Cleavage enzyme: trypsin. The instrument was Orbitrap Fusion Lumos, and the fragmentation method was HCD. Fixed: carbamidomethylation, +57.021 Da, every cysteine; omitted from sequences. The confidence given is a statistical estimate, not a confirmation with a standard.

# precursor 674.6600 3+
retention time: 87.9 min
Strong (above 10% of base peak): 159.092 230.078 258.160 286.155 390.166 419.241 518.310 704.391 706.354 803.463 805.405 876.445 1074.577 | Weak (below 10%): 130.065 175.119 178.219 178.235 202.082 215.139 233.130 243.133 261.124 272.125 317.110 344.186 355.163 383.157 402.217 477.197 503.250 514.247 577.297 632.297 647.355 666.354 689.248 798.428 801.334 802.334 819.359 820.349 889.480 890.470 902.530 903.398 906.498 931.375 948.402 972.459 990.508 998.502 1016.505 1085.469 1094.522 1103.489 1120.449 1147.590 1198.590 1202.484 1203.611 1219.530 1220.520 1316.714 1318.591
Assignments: 704.391 = y5; 419.241 = y3; 803.463 = y6; 518.310 = y4; 159.092 = immonium W; 230.078 = b2; 1074.577 = y9; 390.166 = PYE internal; 286.155 = VW internal; 258.160 = VW-CO internal; 802.334 = b7-NH3; 819.359 = b7; 402.217 = y3-NH3; 1120.449 = b10; 215.139 = EI-CO internal; 1203.611 = y10; 503.250 = PYEI internal; 632.297 = PYEIE internal; 243.133 = EI internal; 689.248 = b6-NH3; 931.375 = b8-NH3; 344.186 = y5-NH3 2+; 801.334 = b7-H2O; 1219.530 = b11; 317.110 = b3; 272.125 = N(deam)GV internal; 902.530 = y7; 477.197 = SPYE internal; 175.119 = y1; 261.124 = PY internal; 202.082 = a2; 1202.484 = b11-NH3; 233.130 = PY-CO internal; 1316.714 = y11; 948.402 = b8; 1318.591 = b12
Ranking: {"DNSPYEIEN(deam)GVVWVPFR": "98%"}
Mods: deamidation on N9; Molecular formula: C93H132N22O29; Calculated monoisotopic mass: 2020.9531 Da; Precursor error: +2.5 ppm; Backbone bonds with an ion: 11 of 16; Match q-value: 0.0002; Observed mass: 2020.958 Da; Order not fixed by the main ion series: D1-N2, P4-E6, N9-G10, P15-F16